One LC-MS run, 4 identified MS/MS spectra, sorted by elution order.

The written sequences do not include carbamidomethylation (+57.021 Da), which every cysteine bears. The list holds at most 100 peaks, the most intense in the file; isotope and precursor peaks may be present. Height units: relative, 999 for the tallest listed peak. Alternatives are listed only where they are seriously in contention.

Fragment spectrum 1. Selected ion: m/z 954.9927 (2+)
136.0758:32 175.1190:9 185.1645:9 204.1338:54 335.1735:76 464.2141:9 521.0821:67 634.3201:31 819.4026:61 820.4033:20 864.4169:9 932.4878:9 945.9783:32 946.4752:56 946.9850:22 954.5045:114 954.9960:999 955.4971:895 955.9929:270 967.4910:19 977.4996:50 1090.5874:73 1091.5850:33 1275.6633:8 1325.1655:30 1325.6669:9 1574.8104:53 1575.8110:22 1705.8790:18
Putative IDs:
#1 RASSVAEYLIGQGLEMGK [90%]
Theoretical neutral mass: 1907.9775 Da
Protein's organism: Pseudomonas putida
Fragment assignments: 136.0758 [Imm-Y] | 204.1338 [y2] | 335.1735 [y3] | 464.2141 [y4] | 634.3201 [y6] | 819.4026 [y8] | 820.4033 [y8 iso1] | 864.4169 [b8] | 932.4878 [y9] | 945.9783 [prec-H2O++] | 946.4752 [prec-NH3++] | 946.9850 [prec-NH3++ iso1] | 954.9960 [prec++] | 955.4971 [prec++ iso1] | 955.9929 [prec++ iso2] | 977.4996 [b9] | 1090.5874 [b10] | 1091.5850 [b10 iso1] | 1275.6633 [b12] | 1574.8104 [b15] | 1575.8110 [b15 iso1]

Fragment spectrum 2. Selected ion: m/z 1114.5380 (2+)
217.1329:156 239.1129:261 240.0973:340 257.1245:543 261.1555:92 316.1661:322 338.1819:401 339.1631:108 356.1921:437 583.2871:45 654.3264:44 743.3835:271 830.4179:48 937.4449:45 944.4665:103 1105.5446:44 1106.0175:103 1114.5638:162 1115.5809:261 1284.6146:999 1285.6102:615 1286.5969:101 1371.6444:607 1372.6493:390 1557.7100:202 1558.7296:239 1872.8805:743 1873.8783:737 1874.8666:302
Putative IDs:
#1 QQVPFAWSPGWNSPQAWNK [99%]
Theoretical neutral mass: 2227.0599 Da
Protein's organism: Pseudomonas putida
Fragment assignments: 239.1129 [b2-H2O] | 240.0973 [b2-NH3] | 257.1245 [b2] | 261.1555 [y2] | 316.1661 [internal-PFA] | 338.1819 [b3-H2O] | 339.1631 [b3-NH3] | 356.1921 [b3] | 583.2871 [b5-NH3] | 654.3264 [b6-NH3] | 743.3835 [y6] | 830.4179 [y7] | 944.4665 [b8] | 1106.0175 [prec-NH3++] | 1284.6146 [b11] | 1285.6102 [b11 iso1] | 1371.6444 [y12] | 1372.6493 [y12 iso1] | 1557.7100 [y13] | 1872.8805 [y16] | 1873.8783 [y16 iso1] | 1874.8666 [y16 iso2]

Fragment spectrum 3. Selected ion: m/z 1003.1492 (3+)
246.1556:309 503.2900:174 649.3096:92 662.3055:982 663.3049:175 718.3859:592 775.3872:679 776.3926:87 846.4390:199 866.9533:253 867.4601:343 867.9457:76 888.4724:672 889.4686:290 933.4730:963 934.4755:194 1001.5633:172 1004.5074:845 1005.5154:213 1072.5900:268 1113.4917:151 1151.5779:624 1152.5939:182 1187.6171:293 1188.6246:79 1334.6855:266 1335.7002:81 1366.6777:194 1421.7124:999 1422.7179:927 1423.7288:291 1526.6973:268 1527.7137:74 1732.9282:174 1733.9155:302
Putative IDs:
#1 AWAENNQLADLAALCSQFASQSQSGIAR [90%]
Theoretical neutral mass: 3006.4254 Da
Protein's organism: Pseudomonas putida
Fragment assignments: 246.1556 [y2] | 503.2900 [y5] | 718.3859 [y7] | 846.4390 [y8] | 933.4730 [y9] | 934.4755 [y9 iso1] | 1113.4917 [b10] | 1151.5779 [y11] | 1366.6777 [y13] | 1526.6973 [y14] | 1527.7137 [y14 iso1]

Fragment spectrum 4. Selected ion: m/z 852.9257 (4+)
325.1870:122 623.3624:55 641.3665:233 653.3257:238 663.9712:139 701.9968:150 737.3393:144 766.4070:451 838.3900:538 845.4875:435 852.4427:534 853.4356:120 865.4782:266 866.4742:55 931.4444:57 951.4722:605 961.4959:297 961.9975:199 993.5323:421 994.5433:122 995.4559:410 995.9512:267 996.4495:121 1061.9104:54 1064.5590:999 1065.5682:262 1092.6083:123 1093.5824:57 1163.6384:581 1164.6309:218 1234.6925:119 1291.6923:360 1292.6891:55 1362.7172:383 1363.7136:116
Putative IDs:
#1 CHFHVHIPSDPEFSSLNLGAAVQVLSYEVR [85%]
#2 other [15%]
Theoretical neutral mass: 3407.6721 Da
Protein's organism: Pseudomonas putida
Fragment assignments: 653.3257 [y5] | 766.4070 [y6] | 865.4782 [y7] | 866.4742 [y7 iso1] | 931.4444 [b7] | 993.5323 [y8] | 994.5433 [y8 iso1] | 1092.6083 [y9] | 1163.6384 [y10] | 1234.6925 [y11] | 1291.6923 [y12] | 1292.6891 [y12 iso1]

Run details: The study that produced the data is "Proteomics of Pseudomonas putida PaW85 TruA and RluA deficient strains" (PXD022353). This sample is of Pseudomonas putida KT2440 origin. For digestion, trypsin was used. The mass spectrometer used for acquisition was LTQ Orbitrap XL.